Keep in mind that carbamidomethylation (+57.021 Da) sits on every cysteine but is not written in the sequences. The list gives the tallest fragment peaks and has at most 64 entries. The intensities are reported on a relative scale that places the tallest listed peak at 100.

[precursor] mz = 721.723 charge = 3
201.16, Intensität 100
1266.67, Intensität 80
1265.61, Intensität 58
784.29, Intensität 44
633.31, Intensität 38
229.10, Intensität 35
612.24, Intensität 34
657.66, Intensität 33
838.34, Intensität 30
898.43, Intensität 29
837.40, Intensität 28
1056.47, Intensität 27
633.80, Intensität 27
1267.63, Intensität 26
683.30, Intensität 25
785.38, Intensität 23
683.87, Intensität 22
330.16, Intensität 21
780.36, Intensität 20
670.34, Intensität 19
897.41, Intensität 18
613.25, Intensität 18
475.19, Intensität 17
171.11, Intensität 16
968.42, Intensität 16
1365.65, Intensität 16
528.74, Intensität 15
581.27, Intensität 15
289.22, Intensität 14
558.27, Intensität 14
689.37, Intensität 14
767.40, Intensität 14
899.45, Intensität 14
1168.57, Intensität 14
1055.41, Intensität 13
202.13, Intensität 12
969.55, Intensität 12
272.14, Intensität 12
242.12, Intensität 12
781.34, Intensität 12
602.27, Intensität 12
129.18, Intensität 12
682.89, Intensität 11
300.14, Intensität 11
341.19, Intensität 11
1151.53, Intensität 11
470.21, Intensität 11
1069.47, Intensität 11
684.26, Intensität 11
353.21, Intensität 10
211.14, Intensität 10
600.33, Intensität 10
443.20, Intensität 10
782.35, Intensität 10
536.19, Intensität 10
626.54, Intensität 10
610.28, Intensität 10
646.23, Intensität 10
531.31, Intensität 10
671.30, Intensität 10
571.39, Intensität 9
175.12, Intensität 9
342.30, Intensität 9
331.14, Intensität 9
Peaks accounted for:
175.12 → y1
201.16 → a2
211.14 → b2-H2O
229.10 → b2
272.14 → a3
289.22 → y2
300.14 → b3
475.19 → y3
528.74 → y9^2+
536.19 → y14^3+
558.27 → b5
612.24 → y4
613.25 → y4 iso1
633.31 → y11^2+
682.89 → y12^2+
683.30 → y5
767.40 → b15-H2O^2+ or y6-NH3
784.29 → y6
785.38 → y6 iso1
897.41 → y7
898.43 → b8
899.45 → b8 iso1
1055.41 → y9
1151.53 → y10-NH3
1168.57 → y10
1265.61 → y11
1266.67 → b12
1267.63 → b12 iso1
Possible peptides:
1) DIAEELKVPLGTLTAHWNR [0.99]
PTMs: none
Chemical formula: C97H155N27O29
Monoisotopic mass: 2162.1484 Da
Share of listed intensity explained: 57%
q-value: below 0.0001
Protein: Sigma-70 family RNA polymerase sigma factor (Tery_4961, Q10V49)
Position in protein: 208-226
Taxon: Trichodesmium erythraeum
Measured neutral mass: 2162.147 Da
Order not fixed by the main ion series: D1-I2, L6-K7, G11-T12

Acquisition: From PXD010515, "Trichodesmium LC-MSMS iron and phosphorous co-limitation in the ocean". organism=Trichodesmium erythraeum IMS101. Recorded for this sample: strain: IMS101. Peptides were produced with trypsin as the protease. Instrument = Orbitrap Fusion. Low-resolution MS/MS; allow 0.5 m/z on fragment masses.